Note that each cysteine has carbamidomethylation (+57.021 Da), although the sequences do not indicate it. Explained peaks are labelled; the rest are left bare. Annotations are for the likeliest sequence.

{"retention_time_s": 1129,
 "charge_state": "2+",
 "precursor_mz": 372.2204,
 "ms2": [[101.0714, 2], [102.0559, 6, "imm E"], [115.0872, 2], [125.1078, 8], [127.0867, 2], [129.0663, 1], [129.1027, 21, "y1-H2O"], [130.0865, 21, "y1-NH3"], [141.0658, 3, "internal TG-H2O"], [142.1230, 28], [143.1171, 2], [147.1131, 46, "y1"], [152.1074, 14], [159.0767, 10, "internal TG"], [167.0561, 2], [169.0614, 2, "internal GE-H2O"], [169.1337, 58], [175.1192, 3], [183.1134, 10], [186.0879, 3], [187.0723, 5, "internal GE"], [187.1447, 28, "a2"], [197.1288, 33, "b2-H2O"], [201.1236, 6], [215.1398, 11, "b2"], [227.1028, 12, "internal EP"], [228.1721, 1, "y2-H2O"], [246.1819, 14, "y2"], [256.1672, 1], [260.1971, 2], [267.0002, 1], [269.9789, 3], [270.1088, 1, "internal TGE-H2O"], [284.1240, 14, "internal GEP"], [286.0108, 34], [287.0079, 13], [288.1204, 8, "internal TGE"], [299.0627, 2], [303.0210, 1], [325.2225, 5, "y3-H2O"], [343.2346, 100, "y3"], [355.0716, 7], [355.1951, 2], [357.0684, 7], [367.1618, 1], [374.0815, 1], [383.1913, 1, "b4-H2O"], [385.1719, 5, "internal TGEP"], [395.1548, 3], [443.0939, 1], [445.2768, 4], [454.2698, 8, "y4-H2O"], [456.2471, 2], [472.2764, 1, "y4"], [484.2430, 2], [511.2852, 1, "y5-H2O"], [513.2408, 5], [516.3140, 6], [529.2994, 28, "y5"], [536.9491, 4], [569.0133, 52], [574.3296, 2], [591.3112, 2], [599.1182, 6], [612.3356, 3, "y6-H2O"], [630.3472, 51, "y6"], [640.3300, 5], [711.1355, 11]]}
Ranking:
* LTGEPVK 99%
PTMs: none
Calculated mass: 742.4225 Da
Mass error: +5.0 ppm
Intensity explained: 58%
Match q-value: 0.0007
Stretches of unproven order: none

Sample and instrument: Conditions of this sample: material: cell pellet. The proteins were cleaved with trypsin. The experiment used Q Exactive as its mass spectrometer.